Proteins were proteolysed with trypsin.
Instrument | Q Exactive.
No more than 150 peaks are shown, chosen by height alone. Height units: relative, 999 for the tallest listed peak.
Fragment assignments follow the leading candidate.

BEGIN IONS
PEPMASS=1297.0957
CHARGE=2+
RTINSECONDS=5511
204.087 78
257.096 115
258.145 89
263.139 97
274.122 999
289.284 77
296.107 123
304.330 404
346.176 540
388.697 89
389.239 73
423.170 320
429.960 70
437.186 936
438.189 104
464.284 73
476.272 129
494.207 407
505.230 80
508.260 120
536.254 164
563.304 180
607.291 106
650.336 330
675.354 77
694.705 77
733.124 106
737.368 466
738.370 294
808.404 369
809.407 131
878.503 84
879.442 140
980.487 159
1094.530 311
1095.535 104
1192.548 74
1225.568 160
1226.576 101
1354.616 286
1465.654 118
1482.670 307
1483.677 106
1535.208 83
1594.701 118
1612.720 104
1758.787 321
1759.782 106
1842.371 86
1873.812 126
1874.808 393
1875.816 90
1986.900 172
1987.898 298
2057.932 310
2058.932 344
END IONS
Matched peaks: 389.239 y3 +LEK, 476.272 y4 +S, 563.304 y5 +S, 650.336 y6 +S, 737.368 y7 +S, 808.404 y8 +A, 879.442 y9 +A, 980.487 y10 +T, 1094.530 y11 +N, 1225.568 y12 +M, 1354.616 y13 +E, 1482.670 y14 +Q, 1758.787 y16 +FE, 1873.812 y17 +D, 1986.900 y18 +L, 2057.932 y19 +A, 274.122 b2 +LC[Carbamidomethyl], 437.186 b3 +Y, 536.254 b4 +V, 607.291 b5 +A, 258.145 y2-H2O, 1465.654 y14-NH3, 1594.701 y15-NH3, 508.260 a4, 263.139 internal YV, 423.170 internal C[Carbamidomethyl]YV, 494.207 internal C[Carbamidomethyl]YVA, 505.230 internal LDFE, 438.189 b3 isotope, 738.370 y7 isotope, 809.407 y8 isotope, 1095.535 y11 isotope, 1226.576 y12 isotope, 1483.677 y14 isotope, 1759.782 y16 isotope, 1987.898 y18 isotope, 2058.932 y19 isotope
Likeliest peptide: LC[Carbamidomethyl]YVALDFEQEMNTAASSSSLEK - 99%
Molecular formula: C110H173N27O41S2 | Calculated mass: 2592.1724 Da | Bond coverage: 18 of 22 | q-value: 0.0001 | Order taken from the database: L1-C2, F8-E9, L21-K23